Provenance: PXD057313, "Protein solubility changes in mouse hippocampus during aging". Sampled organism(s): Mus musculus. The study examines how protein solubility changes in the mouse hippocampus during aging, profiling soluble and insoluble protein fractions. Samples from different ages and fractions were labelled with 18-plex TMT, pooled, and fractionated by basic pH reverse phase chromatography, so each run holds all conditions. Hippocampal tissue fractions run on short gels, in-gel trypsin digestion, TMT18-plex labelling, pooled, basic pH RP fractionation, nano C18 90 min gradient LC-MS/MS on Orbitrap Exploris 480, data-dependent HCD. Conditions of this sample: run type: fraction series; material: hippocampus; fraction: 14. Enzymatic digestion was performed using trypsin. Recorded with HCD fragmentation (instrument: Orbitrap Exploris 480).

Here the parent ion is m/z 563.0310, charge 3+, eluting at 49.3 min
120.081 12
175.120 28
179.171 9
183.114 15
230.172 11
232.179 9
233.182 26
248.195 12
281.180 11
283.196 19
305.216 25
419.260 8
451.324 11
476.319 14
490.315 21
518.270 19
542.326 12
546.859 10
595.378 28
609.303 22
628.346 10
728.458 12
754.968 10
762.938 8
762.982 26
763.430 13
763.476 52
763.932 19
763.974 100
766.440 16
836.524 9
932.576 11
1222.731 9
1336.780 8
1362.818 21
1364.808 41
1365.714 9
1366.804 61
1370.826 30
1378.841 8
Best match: (+304.21)-NK(+304.21)GAISGK(+304.21) (90%)
Modified residues: a TMTpro tag on the N-terminus, a TMTpro tag on K2 and a TMTpro tag on K8; Theoretical neutral mass: 1686.0610 Da; Intensity explained: 14%; Backbone bonds with an ion: 5 of 7; Source protein: Connector enhancer of kinase suppressor of ras 2 (Cnksr2, Q80YA9); Protein's organism: Mus musculus; Neutral mass: 1686.071 Da
Fragment ions: 595.378 = y3, 305.216 = tag ion, 490.315 = b4^2+, 451.324 = y1, 546.859 = b5^2+, 836.524 = y6, 419.260 = b1